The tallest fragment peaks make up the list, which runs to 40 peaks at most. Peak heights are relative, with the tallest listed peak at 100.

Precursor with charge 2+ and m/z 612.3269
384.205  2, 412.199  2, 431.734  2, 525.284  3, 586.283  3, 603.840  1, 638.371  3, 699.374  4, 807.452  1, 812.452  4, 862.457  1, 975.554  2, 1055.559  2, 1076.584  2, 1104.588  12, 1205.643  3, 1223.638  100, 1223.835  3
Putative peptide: PAGWILSHLET
Match probability: 99%
Next best: -
Calculated monoisotopic mass: 1222.6346 Da | Cleavages seen: 7 of 10 | Protein match: Cytochrome c oxidase subunit 8A, mitochondrial (COX8A, P10176) | Location: 54-64 | Protein's organism: Homo sapiens | Neutral mass: 1222.639 Da | Residues the ladder does not order: P1-A2, G3-W4, S7-H8
Assignments: 586.28 y5; 699.37 y6; 812.45 y7; 1055.56 y9; 412.20 b4; 525.28 b5; 638.37 b6; 862.46 b8; 431.73 b8(2+); 975.55 b9; 1104.59 b10; 384.21 a4; 1076.58 a10; 1223.64 parent

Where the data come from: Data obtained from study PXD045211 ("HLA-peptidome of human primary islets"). This one is from Homo sapiens. The study asks how interferon-alpha changes the HLA class I peptide repertoire presented by pancreatic beta cells, relevant to type 1 diabetes. This dataset holds the validation arm: HLA-I-bound peptides eluted from untreated primary human islet preparations from two non-diabetic donors, each injected twice. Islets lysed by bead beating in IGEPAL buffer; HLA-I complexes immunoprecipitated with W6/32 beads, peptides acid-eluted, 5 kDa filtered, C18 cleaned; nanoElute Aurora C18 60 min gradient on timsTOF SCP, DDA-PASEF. Conditions of this sample: material: pancreatic islets; clinical group: non-diabetic donor; treatment: none (untreated); extract: HLA class I-bound peptides (W6/32 immunoprecipitation). Protease: none. The mass spectrometer used for acquisition was timsTOF SCP.